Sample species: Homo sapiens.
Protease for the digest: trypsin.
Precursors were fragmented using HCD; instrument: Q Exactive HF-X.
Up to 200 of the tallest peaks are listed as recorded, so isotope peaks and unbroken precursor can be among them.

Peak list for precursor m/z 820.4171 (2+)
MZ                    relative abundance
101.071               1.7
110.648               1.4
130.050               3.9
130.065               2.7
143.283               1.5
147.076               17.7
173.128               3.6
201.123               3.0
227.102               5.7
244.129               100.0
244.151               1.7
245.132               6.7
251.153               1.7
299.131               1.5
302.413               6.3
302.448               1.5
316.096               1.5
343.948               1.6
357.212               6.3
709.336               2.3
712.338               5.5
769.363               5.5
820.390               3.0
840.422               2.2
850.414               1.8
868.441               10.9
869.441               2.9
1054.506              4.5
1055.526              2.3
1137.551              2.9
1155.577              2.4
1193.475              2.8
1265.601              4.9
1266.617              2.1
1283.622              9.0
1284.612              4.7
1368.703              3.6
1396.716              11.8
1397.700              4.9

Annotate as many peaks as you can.
imm(Q) at 101.071; y1-NH3 at 130.050; y1 at 147.076; a2 at 173.128; b2 at 201.123; y2-NH3 at 227.102; y2 at 244.129; y2 isotope at 245.132; y3 at 357.212; b6 at 712.338; b7 at 769.363; b8-H2O at 850.414; b8 at 868.441; b8 isotope at 869.441; b9 at 1054.506; b10-H2O at 1137.551; b10 at 1155.577; b11-H2O at 1265.601; b11 at 1283.622; a12 at 1368.703; b12 at 1396.716

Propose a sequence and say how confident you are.
SITC[Carbamidomethyl]IHGVWTQLPQ (99%)

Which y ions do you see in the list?
y1, y2 and y3.

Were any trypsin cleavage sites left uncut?
No, none.

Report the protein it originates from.
Complement factor H (CFH, P08603), residues 730 to 743.